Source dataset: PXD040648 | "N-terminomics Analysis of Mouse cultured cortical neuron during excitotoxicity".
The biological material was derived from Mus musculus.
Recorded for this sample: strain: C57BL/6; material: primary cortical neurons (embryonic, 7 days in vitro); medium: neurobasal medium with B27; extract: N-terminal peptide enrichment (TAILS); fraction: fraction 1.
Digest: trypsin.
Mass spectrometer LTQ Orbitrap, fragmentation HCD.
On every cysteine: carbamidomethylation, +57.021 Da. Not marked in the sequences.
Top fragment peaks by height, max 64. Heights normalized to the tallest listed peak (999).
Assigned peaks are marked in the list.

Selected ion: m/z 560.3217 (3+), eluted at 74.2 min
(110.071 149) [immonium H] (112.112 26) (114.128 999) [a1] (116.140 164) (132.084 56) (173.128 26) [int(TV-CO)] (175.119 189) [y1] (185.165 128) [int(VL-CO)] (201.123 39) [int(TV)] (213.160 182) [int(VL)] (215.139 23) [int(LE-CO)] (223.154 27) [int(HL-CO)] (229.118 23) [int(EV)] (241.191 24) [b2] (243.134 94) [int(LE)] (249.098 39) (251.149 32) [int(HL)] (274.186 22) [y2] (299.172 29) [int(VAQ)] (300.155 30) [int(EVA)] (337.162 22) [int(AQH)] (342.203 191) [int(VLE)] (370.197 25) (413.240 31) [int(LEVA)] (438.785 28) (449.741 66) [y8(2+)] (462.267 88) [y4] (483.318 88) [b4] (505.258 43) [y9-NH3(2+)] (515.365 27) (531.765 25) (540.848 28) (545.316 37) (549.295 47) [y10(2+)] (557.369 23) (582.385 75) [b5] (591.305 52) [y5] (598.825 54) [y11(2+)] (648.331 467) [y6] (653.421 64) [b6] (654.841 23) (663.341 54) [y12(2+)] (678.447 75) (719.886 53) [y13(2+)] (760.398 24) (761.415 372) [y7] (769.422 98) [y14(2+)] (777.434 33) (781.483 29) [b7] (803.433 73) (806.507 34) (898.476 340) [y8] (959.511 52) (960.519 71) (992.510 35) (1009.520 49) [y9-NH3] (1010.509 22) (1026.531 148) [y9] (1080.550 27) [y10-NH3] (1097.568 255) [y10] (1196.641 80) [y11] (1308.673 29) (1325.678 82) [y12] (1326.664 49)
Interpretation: (+28.03)-LVLEVAQHLGESTVR (highly likely, 90%)
Calculated monoisotopic mass: 1677.9414 Da
Precursor error: +1.1 ppm
Bond coverage: 13 of 14
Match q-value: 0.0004
Source protein: ATP synthase F(1) complex catalytic subunit beta, mitochondrial (Atp5f1b, P56480)
Protein positions: 95-109
Organism: Mus musculus